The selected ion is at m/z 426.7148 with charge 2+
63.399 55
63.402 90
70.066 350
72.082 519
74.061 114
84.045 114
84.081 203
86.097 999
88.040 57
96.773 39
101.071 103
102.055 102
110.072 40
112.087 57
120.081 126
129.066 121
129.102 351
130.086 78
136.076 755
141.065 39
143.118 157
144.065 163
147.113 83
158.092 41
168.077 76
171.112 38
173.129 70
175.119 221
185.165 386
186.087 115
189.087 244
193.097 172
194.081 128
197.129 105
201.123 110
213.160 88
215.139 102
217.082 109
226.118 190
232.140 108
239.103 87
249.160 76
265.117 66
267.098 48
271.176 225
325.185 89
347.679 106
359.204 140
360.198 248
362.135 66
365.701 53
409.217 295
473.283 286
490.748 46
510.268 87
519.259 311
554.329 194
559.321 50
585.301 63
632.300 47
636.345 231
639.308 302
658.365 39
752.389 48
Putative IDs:
- ESYLQGR (very strong, 99%)
Modifications: none | Chemical formula: C36H57N11O13 | Precursor error: +1.5 ppm | Share of listed intensity explained: 36% | Cleavages seen: 5 of 6 | Precursor neutral mass: 851.415 Da
Ion assignments: 175.119 y(1) +R, 232.140 y(2) +G, 360.198 y(3) +Q, 473.283 y(4) +L, 636.345 y(5) +Y, 217.082 b(2) +ES, 158.092 y(1)-NH3, 362.135 b(3)-H2O, 102.055 a(1), 189.087 a(2), 84.045 imm. E-H2O, 86.097 imm. L/I, 101.071 imm. Q, 112.087 imm. R-NH3, 136.076 imm. Y

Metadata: Experimental condition: organism: Synechococcus; treatment: cyanophage infection. The peptides result from digestion with trypsin. Fragment spectra were generated by HCD and measured on Q Exactive.